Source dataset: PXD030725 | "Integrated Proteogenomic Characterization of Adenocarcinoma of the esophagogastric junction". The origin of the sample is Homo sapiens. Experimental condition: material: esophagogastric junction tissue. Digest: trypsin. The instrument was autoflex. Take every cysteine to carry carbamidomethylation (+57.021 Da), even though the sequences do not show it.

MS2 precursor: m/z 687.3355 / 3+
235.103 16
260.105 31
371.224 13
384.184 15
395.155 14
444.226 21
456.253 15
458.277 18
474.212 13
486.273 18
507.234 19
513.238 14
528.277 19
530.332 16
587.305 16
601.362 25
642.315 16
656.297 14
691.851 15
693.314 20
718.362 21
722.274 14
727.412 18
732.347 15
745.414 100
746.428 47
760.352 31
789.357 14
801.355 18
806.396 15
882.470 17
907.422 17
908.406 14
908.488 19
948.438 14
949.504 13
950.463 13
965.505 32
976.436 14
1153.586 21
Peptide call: VCLIGCGFSTGYGSAVNVAK [high, 90%]
Theoretical neutral mass: 2058.9867 Da
Precursor error: -1.0 ppm
Bond coverage: 9 of 19
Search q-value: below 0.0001
Precursor neutral mass: 2058.985 Da
What each peak is:
b2: 260.11
CLIG internal: 444.23
a4: 458.28
b4: 486.27
y5: 530.33
y6: 601.36
y13-NH3^2: 642.32
y8-H2O: 727.41
y8: 745.41
b7: 760.35
b8: 907.42
y9: 908.49
y10: 965.51
b9-H2O: 976.44
y12: 1153.59